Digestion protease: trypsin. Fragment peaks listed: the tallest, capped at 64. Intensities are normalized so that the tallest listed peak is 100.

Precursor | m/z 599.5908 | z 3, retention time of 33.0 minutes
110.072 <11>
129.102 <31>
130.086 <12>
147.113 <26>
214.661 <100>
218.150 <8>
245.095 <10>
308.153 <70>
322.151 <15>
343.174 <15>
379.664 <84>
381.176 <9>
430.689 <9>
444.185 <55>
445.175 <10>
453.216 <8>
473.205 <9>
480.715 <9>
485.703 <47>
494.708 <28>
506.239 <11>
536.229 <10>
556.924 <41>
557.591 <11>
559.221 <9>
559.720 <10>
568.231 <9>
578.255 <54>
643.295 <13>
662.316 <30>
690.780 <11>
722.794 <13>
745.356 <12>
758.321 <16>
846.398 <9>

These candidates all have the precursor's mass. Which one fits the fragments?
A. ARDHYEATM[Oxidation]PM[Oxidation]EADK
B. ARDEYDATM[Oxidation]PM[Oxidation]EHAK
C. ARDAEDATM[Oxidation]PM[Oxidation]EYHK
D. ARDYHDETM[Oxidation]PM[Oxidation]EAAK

D (ARDYHDETM[Oxidation]PM[Oxidation]EAAK). Matched fragment ions of the b and y series: 4 for A, 3 for B, 2 for C and 12 for D.

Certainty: confident
Peak identities:
110.072 → imm H
129.102 → y1-H2O+
130.086 → y1-NH3+
147.113 → y1+
218.150 → y2+
245.095 → internal M[Oxidation]P
322.151 → b5++
343.174 → b3+
379.664 → b6++
444.185 → b7++
445.175 → internal PM[Oxidation]EA
485.703 → b8-H2O++
494.708 → b8++
506.239 → b4+
559.221 → b9-H2O++
559.720 → b9-NH3++
568.231 → b9++
578.255 → prec-CH4SO+++
643.295 → b5+
662.316 → y6+
745.356 → y7-CH4SO+
758.321 → b6+
846.398 → y8-CH4SO+